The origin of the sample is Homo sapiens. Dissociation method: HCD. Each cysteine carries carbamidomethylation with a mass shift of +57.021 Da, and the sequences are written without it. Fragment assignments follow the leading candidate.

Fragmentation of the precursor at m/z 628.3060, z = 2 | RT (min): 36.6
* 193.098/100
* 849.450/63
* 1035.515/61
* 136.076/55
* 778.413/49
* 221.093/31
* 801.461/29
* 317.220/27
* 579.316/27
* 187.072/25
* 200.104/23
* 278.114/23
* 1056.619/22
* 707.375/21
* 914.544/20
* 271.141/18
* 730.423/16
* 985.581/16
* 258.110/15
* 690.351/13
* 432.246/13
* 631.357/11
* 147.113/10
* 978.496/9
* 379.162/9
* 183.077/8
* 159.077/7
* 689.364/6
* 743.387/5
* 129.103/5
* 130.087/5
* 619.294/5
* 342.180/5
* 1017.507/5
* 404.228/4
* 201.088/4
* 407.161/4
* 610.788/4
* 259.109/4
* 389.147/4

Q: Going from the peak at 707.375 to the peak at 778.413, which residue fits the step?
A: The interval measures 71.038 and matches alanine (A), residue mass 71.037.

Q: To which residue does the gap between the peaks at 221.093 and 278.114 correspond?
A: With a residue mass of 57.021, glycine (G) matches the gap of 57.021.

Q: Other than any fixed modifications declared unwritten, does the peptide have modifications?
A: Modifications to report: none.

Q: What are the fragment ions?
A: 147.113 y1 +K, 317.220 y3 +GL, 432.246 y4 +D, 579.316 y5 +F, 707.375 y6 +Q, 778.413 y7 +A, 849.450 y8 +A, 978.496 y9 +E, 1035.515 y10 +G, 221.093 b2 +GY, 278.114 b3 +G, 407.161 b4 +E, 129.103 y1-H2O, 130.087 y1-NH3, 689.364 y6-H2O, 690.351 y6-NH3, 1017.507 y10-H2O, 389.147 b4-H2O, 193.098 a2, 379.162 a4, 619.294 prec-H2O²⁺, 159.077 int. GE-CO, 183.077 int. EA-H2O, 187.072 int. GE, 201.088 int. EA, 258.110 int. GEA, 136.076 Imm-Y

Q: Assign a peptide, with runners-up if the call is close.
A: GYGEAAQFDGLK [99%]
Probable co-eluting peptide: AQAALAVNISAAR, charge 2, m/z 628.36; its peaks: 200.104 b2, 271.141 b3, 342.180 b4, 404.228 y4, 631.357 y6, 730.423 y7, 801.461 y8, 914.544 y9, 985.581 y10, 1056.619 y11